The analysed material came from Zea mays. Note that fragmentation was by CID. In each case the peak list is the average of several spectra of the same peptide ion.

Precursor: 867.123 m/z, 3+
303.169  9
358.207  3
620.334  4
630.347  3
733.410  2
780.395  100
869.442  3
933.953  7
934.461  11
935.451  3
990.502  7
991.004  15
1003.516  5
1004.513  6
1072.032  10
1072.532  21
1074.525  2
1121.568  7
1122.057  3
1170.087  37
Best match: FIPVYLAQGILQ(deam)HDPFEVLDQR [75%]; or FIPVYLAQ(deam)GILQHDPFEVLDQR [15%]
The fragments leave the site open.
Annotated peaks, assuming the first: 780.395 y20+++ | 1170.087 y20++ | 1072.532 y18++ isotope | 991.004 y17++ isotope | 934.461 y16++ isotope | 1072.032 y18++ | 303.169 y2 | 933.953 y16++ | 990.502 y17++ | 1121.568 y19++ | 1004.513 y8 isotope | 1003.516 y8 | 620.334 b5 | 630.347 y5 | 358.207 b3 | 1122.057 y19++ isotope | 733.410 b6